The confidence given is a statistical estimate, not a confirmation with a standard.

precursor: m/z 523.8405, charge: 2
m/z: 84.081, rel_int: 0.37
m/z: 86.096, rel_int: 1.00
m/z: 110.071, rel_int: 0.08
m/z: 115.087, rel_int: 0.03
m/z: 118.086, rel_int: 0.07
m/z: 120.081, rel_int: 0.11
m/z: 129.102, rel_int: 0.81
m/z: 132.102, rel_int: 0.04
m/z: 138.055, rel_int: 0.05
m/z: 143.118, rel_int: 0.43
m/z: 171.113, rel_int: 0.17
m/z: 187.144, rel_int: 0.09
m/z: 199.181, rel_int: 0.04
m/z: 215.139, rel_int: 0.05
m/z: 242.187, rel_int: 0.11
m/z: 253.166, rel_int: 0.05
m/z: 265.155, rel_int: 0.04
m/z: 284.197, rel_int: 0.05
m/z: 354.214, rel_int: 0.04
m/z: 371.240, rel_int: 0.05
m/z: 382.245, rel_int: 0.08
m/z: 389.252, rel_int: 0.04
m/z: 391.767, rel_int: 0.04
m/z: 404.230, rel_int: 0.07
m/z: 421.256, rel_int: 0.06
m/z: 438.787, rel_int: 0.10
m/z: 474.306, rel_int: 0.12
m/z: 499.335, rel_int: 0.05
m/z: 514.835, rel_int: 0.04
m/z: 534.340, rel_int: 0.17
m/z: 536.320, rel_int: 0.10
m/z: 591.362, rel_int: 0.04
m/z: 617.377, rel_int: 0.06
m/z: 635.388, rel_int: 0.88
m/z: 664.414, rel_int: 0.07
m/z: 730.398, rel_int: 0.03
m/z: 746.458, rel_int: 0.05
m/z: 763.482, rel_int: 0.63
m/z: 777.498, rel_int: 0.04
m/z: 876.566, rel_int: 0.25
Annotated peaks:
imm. K-NH3 84.08
imm. L/I 86.10
y1 118.09
imm. F 120.08
a2 143.12
b2 171.11
internal TL-CO 187.14
internal TL 215.14
internal LK 242.19
y2 265.16
b3 284.20
internal TLR 371.24
y6^2 382.25
b7^2 391.77
y3-NH3 404.23
y3 421.26
y7^2 438.79
internal KTLR 499.34
prec-H2O^2 514.84
y4 534.34
y5-H2O 617.38
y5 635.39
y6-NH3 746.46
y6 763.48
y7 876.57
Candidate: GLLKTLRFV
Estimated confidence: firm, 99%
Modified residues: none
Formula: C50H87N13O11
Calculated mass: 1045.6648 Da
Precursor error: +1.6 ppm
Bond coverage: 7 of 8
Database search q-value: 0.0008
From protein: Nuclear receptor subfamily 0 group B member 1 (NR0B1, P51843)
Protein's organism: Homo sapiens
Measured neutral mass: 1045.666 Da
Residues the ladder does not order: G1-L2

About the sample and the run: In terms of species, the sample is from Homo sapiens. Conditions of this sample: run type: fraction series; strain: SK-N-MC expressing HLA-A*02:01; material: cells; health: Ewing sarcoma; treatment: interferon gamma; dose: 100 IU/mL; time: 24 h; extract: HLA class I peptides (bb7.2 immunoprecipitation); fraction: 1. The experiment did not involve protease digestion of the sample. Run on Orbitrap Fusion, fragmented with HCD.